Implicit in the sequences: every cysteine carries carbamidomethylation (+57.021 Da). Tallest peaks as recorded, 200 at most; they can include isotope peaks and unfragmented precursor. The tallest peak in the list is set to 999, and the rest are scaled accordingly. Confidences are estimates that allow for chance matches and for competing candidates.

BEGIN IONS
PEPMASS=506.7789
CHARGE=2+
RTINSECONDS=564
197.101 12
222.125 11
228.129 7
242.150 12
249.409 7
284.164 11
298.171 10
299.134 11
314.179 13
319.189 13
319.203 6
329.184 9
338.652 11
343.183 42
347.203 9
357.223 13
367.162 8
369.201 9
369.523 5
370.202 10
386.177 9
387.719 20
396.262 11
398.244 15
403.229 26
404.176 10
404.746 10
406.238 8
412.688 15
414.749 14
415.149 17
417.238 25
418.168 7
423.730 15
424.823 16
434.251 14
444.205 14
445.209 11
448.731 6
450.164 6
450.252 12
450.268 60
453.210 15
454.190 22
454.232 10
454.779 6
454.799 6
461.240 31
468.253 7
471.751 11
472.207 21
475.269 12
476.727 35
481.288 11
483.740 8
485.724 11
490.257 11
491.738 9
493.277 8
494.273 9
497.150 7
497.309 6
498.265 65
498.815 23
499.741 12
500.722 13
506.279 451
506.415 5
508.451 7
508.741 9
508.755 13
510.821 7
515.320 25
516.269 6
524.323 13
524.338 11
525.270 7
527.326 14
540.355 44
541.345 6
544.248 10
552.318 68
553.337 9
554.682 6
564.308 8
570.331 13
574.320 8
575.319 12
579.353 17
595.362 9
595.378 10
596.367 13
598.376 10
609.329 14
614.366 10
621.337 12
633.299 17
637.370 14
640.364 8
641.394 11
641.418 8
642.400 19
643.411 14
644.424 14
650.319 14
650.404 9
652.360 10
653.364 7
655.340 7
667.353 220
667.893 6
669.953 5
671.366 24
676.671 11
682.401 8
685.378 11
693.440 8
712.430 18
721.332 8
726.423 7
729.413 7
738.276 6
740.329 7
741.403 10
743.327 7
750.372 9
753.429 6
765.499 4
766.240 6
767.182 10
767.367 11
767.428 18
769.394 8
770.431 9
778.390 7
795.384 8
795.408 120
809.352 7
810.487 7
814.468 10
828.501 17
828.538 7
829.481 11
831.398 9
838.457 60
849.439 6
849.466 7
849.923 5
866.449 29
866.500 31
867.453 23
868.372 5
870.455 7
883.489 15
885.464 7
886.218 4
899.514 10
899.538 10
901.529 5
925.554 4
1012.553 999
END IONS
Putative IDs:
1) RGQPLDQAK, probability 95%
Molecular formula: C42H73N15O14 | Calculated mass: 1011.5461 Da | Share of listed intensity explained: 45% | Bond coverage: 6 of 8 | Species: Caulobacter vibrioides | Measured neutral mass: 1011.543 Da | Residues the ladder does not order: R1-Q3
Fragment annotation: 197.101 -> b2-NH3, 329.184 -> y3-NH3, 444.205 -> y4-NH3, 454.232 -> QPLD internal, 461.240 -> y4, 498.265 -> precursor-NH3++, 552.318 -> b5, 574.320 -> y5, 650.319 -> b6-NH3, 667.353 -> b6, 671.366 -> y6, 778.390 -> b7-NH3, 795.408 -> b7, 838.457 -> y8-H2O, 866.449 -> b8, 867.453 -> b8 iso1, 1012.553 -> precursor

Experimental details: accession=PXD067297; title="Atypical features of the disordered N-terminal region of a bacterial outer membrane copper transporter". Species of origin: Caulobacter vibrioides NA1000. Sample details: strain: NA1000; medium: PYE. The digest was prepared with trypsin. Measured on timsTOF Pro.